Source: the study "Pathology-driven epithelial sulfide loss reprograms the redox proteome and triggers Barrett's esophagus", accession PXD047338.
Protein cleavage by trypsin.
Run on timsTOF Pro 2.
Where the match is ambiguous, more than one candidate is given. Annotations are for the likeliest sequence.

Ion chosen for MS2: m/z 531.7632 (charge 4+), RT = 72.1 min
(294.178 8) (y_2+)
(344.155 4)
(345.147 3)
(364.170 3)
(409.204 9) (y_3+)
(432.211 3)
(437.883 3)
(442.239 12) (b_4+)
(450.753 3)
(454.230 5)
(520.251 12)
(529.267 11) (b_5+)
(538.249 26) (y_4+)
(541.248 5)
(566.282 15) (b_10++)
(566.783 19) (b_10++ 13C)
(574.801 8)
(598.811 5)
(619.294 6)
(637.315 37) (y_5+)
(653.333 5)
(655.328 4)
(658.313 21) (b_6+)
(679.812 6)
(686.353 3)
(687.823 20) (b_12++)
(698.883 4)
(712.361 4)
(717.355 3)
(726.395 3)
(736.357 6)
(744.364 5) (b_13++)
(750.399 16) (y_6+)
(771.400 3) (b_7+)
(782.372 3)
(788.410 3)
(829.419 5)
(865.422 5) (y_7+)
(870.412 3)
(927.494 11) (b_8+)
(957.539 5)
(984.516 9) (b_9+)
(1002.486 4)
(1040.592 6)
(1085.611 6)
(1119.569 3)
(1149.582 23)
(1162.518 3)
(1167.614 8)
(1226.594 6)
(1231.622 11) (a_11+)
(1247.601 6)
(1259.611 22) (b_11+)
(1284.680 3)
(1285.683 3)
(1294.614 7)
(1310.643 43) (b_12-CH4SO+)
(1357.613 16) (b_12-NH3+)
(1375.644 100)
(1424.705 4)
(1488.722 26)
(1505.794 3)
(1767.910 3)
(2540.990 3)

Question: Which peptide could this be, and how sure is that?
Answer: GRLDSELRGM(+15.99)QDLVEDFK - 99%